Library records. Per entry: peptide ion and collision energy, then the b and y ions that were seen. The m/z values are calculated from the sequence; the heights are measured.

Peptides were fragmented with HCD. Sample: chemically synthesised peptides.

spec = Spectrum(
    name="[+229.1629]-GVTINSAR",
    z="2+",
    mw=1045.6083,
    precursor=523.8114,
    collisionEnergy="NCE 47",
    msms=[
    (175.119, 100, "y(1)"),
    (246.156, 12, "y(2)"),
    (287.192, 33, "b(1)"),
    (333.188, 11, "y(3)"),
    (386.260, 41, "b(2)"),
    (447.231, 13, "y(4)"),
    (487.308, 91, "b(3)"),
    (560.315, 8, "y(5)"),
    (600.392, 37, "b(4)"),
    (661.363, 12, "y(6)"),
    (714.435, 30, "b(5)"),
    (760.431, 3, "y(7)"),
    (801.467, 5, "b(6)")
]
)

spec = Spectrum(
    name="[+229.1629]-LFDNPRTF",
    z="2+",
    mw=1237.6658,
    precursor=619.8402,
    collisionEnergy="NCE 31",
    msms=[
    (166.086, 3, "y(1)"),
    (267.134, 7, "y(2)"),
    (343.254, 14, "b(1)"),
    (423.235, 2, "y(3)"),
    (486.777, 23, "b(6) 2+"),
    (490.323, 6, "b(2)"),
    (520.288, 14, "y(4)"),
    (537.301, 9, "b(7) 2+"),
    (605.350, 100, "b(3)"),
    (634.331, 87, "y(5)"),
    (719.393, 38, "b(4)"),
    (749.358, 6, "y(6)"),
    (816.445, 2, "b(5)"),
    (896.426, 18, "y(7)")
]
)

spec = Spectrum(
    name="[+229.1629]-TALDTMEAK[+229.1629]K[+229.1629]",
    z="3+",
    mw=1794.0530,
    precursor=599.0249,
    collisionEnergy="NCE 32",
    msms=[
    (331.218, 14, "b(1)"),
    (367.270, 4, "y(2) 2+"),
    (376.276, 24, "y(1)"),
    (402.255, 11, "b(2)"),
    (402.789, 39, "y(3) 2+"),
    (467.310, 11, "y(4) 2+"),
    (515.339, 11, "b(3)"),
    (532.831, 7, "y(5) 2+"),
    (583.354, 100, "y(6) 2+"),
    (630.366, 56, "b(4)"),
    (640.868, 19, "y(7) 2+"),
    (697.410, 20, "y(8) 2+"),
    (710.400, 18, "b(9) 2+"),
    (731.414, 9, "b(5)"),
    (732.928, 34, "y(9) 2+"),
    (804.571, 7, "y(3)"),
    (862.454, 7, "b(6)"),
    (933.613, 6, "y(4)"),
    (991.497, 13, "b(7)"),
    (1062.534, 3, "b(8)"),
    (1064.654, 2, "y(5)"),
    (1464.850, 2, "y(9)")
]
)

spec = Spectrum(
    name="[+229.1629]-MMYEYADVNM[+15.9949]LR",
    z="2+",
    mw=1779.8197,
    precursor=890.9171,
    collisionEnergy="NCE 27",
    msms=[
    (175.119, 22, "y(1)"),
    (288.203, 12, "y(2)"),
    (361.211, 47, "b(1)"),
    (492.251, 40, "b(2)"),
    (549.281, 6, "y(4)"),
    (648.350, 77, "y(5)"),
    (655.315, 23, "b(3)"),
    (784.357, 32, "b(4)"),
    (834.414, 15, "y(7)"),
    (947.420, 20, "b(5)"),
    (997.477, 14, "y(8)"),
    (1018.458, 11, "b(6)"),
    (1133.484, 100, "b(7)"),
    (1289.583, 10, "y(10)"),
    (1346.596, 8, "b(9)")
]
)

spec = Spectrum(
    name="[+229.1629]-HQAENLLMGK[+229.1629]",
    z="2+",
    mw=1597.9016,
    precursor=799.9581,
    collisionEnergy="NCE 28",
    msms=[
    (367.229, 100, "b(1)"),
    (376.276, 29, "y(1)"),
    (433.297, 71, "y(2)"),
    (461.751, 5, "b(6) 2+"),
    (495.288, 76, "b(2)"),
    (564.338, 60, "y(3)"),
    (566.325, 36, "b(3)"),
    (677.422, 51, "y(4)"),
    (695.367, 42, "b(4)"),
    (790.506, 21, "y(5)"),
    (809.410, 32, "b(5)"),
    (904.549, 42, "y(6)"),
    (922.494, 39, "b(6)"),
    (1033.591, 23, "y(7)"),
    (1035.578, 47, "b(7)"),
    (1104.628, 49, "y(8)"),
    (1166.619, 32, "b(8)"),
    (1223.640, 9, "b(9)"),
    (1232.687, 55, "y(9)")
]
)

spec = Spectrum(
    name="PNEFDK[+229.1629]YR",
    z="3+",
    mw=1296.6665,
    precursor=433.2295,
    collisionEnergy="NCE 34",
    msms=[
    (175.119, 10, "y(1)"),
    (212.103, 6, "b(2)"),
    (338.182, 2, "y(2)"),
    (341.146, 2, "b(3)"),
    (348.224, 25, "y(3) 2+"),
    (405.737, 14, "y(4) 2+"),
    (479.271, 20, "y(5) 2+"),
    (543.793, 34, "y(6) 2+"),
    (600.814, 100, "y(7) 2+")
]
)

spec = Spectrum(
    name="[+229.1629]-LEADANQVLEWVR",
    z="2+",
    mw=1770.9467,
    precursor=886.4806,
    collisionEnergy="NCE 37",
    msms=[
    (175.119, 75, "y(1)"),
    (274.187, 10, "y(2)"),
    (343.254, 75, "b(1)"),
    (460.267, 53, "y(3)"),
    (472.297, 66, "b(2)"),
    (543.334, 24, "b(3)"),
    (589.309, 12, "y(4)"),
    (658.361, 100, "b(4)"),
    (702.393, 15, "y(5)"),
    (729.398, 29, "b(5)"),
    (801.462, 10, "y(6)"),
    (843.441, 29, "b(6)"),
    (929.520, 8, "y(7)"),
    (971.500, 58, "b(7)"),
    (1043.563, 14, "y(8)"),
    (1070.568, 36, "b(8)"),
    (1114.600, 90, "y(9)"),
    (1183.652, 19, "b(9)"),
    (1229.627, 19, "y(10)"),
    (1300.664, 37, "y(11)"),
    (1312.695, 27, "b(10)"),
    (1429.707, 36, "y(12)"),
    (1498.774, 3, "b(11)"),
    (1597.842, 15, "b(12)")
]
)

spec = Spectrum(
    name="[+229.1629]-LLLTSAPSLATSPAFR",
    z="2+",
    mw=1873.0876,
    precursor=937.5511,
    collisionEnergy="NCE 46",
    msms=[
    (175.119, 31, "y(1)"),
    (322.187, 5, "y(2)"),
    (343.254, 100, "b(1)"),
    (393.224, 1, "y(3)"),
    (456.338, 59, "b(2)"),
    (490.277, 17, "y(4)"),
    (559.304, 2, "y(11) 2+"),
    (569.422, 24, "b(3)"),
    (577.309, 7, "y(5)"),
    (670.470, 12, "b(4)"),
    (678.357, 3, "y(6)"),
    (749.394, 3, "y(7)"),
    (757.502, 10, "b(5)"),
    (828.539, 8, "b(6)"),
    (862.478, 2, "y(8)"),
    (949.510, 1, "y(9)"),
    (1012.624, 2, "b(8)"),
    (1046.563, 6, "y(10)"),
    (1117.600, 2, "y(11)"),
    (1204.632, 3, "y(12)"),
    (1305.680, 2, "y(13)"),
    (1418.764, 2, "y(14)"),
    (1531.848, 1, "y(15)")
]
)